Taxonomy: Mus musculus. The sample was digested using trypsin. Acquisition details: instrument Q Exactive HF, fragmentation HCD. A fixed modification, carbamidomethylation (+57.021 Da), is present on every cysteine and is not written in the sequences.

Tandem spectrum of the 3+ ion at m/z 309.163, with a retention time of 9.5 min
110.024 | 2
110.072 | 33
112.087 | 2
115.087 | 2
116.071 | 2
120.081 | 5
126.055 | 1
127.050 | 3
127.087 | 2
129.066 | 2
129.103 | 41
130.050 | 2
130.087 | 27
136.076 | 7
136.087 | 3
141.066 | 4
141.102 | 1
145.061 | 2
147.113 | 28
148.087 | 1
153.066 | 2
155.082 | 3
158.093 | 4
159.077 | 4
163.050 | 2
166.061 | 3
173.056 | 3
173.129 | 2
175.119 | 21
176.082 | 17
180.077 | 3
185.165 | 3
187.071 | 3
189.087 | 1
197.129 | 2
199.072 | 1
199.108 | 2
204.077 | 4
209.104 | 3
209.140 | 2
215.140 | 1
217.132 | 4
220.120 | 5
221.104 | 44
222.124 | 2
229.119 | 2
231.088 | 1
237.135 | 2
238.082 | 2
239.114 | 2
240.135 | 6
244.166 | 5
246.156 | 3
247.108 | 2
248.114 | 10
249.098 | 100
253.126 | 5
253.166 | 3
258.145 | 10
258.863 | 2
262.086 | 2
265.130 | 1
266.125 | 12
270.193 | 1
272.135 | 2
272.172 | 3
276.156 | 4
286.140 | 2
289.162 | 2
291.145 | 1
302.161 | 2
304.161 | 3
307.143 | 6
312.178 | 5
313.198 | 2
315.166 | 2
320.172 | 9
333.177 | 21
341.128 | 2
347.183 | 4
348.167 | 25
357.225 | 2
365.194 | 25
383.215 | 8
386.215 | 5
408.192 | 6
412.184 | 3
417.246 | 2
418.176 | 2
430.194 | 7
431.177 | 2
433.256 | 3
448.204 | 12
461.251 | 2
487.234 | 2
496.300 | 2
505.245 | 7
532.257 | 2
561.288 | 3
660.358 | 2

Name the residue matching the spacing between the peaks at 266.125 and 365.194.
They sit 99.069 apart, and that matches valine (V) (residue mass 99.068).

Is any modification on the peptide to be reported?
Negative.

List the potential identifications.
#1 QHVIDGEK [0.99]

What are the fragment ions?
[(249.098, "b2-NH3"), (129.103, "y1-H2O"), (110.072, "imm H"), (147.113, "y1"), (130.087, "y1-NH3"), (348.167, "b3-NH3"), (365.194, "b3"), (333.177, "y3"), (266.125, "b2"), (448.204, "y4"), (258.145, "y2-H2O"), (248.114, "b2-H2O"), (430.194, "y4-H2O"), (159.077, "int GE-CO"), (347.183, "b3-H2O"), (276.156, "y2"), (561.288, "y5"), (173.056, "int DG"), (187.071, "int GE"), (315.166, "y3-H2O"), (229.119, "int ID"), (209.140, "int HV-CO"), (237.135, "int HV"), (431.177, "y4-NH3"), (461.251, "b4-NH3"), (286.140, "int IDG"), (145.061, "int DG-CO"), (660.358, "y6")]

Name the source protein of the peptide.
Proliferation-associated protein 2G4 (Pa2g4, P50580), residues 192 to 199.

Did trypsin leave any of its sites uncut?
It has none.